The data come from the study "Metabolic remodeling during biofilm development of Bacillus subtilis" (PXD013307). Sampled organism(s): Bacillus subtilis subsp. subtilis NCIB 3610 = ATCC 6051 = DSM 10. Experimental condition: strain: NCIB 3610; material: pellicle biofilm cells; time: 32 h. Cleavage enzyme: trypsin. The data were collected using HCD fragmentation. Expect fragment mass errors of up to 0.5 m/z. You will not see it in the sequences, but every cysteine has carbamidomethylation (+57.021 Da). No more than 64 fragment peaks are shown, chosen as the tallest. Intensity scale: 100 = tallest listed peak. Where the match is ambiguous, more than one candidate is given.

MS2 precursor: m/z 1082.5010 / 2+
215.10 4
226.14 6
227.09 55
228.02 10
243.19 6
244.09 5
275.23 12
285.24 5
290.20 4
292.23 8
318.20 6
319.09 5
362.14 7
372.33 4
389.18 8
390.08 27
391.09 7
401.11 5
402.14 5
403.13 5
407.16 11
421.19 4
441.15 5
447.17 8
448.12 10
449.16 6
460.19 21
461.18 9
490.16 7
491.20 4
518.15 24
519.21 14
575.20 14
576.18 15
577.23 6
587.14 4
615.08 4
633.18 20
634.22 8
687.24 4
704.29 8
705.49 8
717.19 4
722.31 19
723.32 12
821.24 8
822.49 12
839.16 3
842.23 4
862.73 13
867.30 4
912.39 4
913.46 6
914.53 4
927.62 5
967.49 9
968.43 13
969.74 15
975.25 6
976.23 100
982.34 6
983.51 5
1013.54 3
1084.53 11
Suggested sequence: DVPEYQDAYDFVFDANKK
How sure: 99%
Next best: none
PTMs: none
Formula: C99H138N22O33
Calculated mass: 2162.9797 Da
Error: +3.6 ppm
Explained intensity: 19%
Backbone bonds with an ion: 9 of 17
Taxon: Bacillus subtilis
Peak annotations:
215.10 b(2)
275.23 y(2)
389.18 y(3)
441.15 b(4)
460.19 y(4)
575.20 y(5)
576.18 a(5)
704.29 a(6) or y(6)-H2O
722.31 y(6)
821.24 y(7)
968.43 y(8)